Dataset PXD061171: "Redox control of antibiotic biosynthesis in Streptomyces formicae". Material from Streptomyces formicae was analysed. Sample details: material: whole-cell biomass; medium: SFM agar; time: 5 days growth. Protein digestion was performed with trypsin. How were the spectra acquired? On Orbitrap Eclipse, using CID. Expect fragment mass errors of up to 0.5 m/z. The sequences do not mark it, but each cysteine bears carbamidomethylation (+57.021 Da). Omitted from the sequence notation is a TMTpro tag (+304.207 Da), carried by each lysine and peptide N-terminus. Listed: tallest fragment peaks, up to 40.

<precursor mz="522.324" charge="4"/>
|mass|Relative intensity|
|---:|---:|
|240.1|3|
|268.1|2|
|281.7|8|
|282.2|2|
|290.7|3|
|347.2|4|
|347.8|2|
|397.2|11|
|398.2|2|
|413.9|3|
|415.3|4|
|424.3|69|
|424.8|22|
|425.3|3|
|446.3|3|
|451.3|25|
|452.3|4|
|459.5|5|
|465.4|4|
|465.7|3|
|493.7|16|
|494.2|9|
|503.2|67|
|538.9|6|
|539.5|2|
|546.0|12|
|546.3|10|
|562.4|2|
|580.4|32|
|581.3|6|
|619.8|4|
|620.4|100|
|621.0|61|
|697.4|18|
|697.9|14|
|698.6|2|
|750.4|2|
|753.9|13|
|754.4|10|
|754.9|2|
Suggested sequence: KPELYPGIEK
Estimated confidence: 99%
Alternative assignments: none
Modifications: only the fixed ones | Formula: C79[13C]21H163N15[15N]6O25 | Calculated monoisotopic mass: 2085.2656 Da | Intensity explained: 50% | Protein: Glycerophosphoryl diester phosphodiesterase (KY5_1899, A0A291Q610) | Taxon: Streptomyces formicae | Measured neutral mass: 2085.267 Da | Residues the ladder does not order: K1-L4
Ions assigned: 451.3 y1 | 580.4 y2 | 290.7 y2²⁺ | 347.2 y3²⁺ | 750.4 y4 | 424.3 y5²⁺ | 538.9 b4²⁺ | 620.4 b5²⁺ | 697.4 b7²⁺ | 753.9 b8²⁺ | 452.3 y1 13C | 581.3 y2 13C